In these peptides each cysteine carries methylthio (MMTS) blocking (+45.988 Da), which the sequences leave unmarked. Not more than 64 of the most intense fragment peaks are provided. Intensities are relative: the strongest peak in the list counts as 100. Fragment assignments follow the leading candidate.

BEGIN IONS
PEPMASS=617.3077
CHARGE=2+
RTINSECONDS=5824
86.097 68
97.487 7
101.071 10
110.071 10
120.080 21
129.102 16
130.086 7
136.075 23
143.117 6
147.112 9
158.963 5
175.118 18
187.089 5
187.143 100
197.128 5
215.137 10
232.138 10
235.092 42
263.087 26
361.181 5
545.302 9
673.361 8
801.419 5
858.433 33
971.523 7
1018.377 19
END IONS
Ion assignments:
Imm-L/I	86.097
a2	235.092
y8	858.433
b2	263.087
y1	175.118
Imm-Q	101.071
y2	232.138
y5	545.302
y6	673.361
y9	971.523
y7	801.419
y3	361.181
Interpretation: CLLGQQALEGR (confidence 99%)
Modified residues: only the fixed ones
Formula: C50H88N16O16S2
Backbone bonds with an ion: 8 of 10
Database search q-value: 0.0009
Species: Saccharomyces cerevisiae
Cleavage: one end was not made by the enzyme
Order not fixed by the main ion series: C1-L2, A7-L8

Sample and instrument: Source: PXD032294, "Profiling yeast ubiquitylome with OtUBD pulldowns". Species of origin: Saccharomyces cerevisiae. Recorded for this sample: material: whole cell lysate, affinity pulldown eluate; medium: YPD; time: mid-exponential phase. The proteins were cleaved with trypsin. MS instrument: Q Exactive.